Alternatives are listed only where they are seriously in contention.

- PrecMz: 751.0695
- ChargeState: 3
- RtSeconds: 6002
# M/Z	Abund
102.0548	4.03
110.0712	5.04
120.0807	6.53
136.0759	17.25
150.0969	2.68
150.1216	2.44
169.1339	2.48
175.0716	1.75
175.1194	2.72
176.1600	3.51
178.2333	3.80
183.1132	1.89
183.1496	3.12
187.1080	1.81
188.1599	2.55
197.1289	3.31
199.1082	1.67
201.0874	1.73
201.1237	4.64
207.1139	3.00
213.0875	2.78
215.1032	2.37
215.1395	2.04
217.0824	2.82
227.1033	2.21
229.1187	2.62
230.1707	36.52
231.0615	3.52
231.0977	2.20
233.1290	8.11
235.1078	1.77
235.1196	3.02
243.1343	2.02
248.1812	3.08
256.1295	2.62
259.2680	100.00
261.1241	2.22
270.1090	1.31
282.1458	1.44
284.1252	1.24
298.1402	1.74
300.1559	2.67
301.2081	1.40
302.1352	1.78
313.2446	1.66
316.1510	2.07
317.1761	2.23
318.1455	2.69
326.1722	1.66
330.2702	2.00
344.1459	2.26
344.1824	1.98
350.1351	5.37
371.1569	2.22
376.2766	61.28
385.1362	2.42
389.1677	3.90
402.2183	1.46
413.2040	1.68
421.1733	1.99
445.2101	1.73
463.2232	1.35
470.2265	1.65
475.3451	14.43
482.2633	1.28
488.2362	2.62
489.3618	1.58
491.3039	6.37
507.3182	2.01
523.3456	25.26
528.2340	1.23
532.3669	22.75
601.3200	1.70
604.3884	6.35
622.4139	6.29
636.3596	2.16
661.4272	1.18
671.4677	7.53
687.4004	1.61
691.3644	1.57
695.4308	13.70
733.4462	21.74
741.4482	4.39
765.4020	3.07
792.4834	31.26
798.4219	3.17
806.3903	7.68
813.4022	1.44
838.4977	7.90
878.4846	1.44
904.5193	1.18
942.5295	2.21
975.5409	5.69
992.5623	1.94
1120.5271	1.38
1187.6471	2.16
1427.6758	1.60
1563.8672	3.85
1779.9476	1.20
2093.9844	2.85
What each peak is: y1 +K[+229.1629] at 376.2766 | y2 +V at 475.3451 | y3 +G at 532.3669 | y4 +Y at 695.4308 | y5 +P at 792.4834 | y7 +AE at 992.5623 | b2 +SS at 175.0716 | b4 +VD at 389.1677 | b5 +V at 488.2362 | b6 +L at 601.3200 | y7-NH3 at 975.5409 | b3-H2O at 256.1295 | b4-H2O at 371.1569 | b5-H2O at 470.2265 | b8-H2O at 813.4022 | int. SVD-H2O at 284.1252 | int. AEP at 298.1402 | int. DIA at 300.1559 | int. SVD at 302.1352 | int. LSD at 316.1510 | int. PYG at 318.1455 | int. LTE-H2O at 326.1722 | int. LTE at 344.1824 | imm(E) at 102.0548 | imm(Y) at 136.0759 | tag ion at 230.1707
Leading candidate: SSVDVLTELSDIAEPYGVK[+229.1629]
Reliability: secure, 99%
Formula: C97[13C]4H164N21[15N]O35
Theoretical neutral mass: 2250.1834 Da
Precursor error: +1.5 ppm
Bond coverage: 10 of 18
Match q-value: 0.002
Protein: Inosose isomerase (iolI, P42419)
Observed mass: 2250.187 Da

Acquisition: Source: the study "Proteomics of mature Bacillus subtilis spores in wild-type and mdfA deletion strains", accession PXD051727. The sample originates from Bacillus subtilis PY79. The sample: strain: PY79; material: mature spores; extract: high pH reversed-phase peptide fraction; fraction: 2. Proteolytic enzyme: trypsin. Mass spectrometer: Orbitrap Fusion.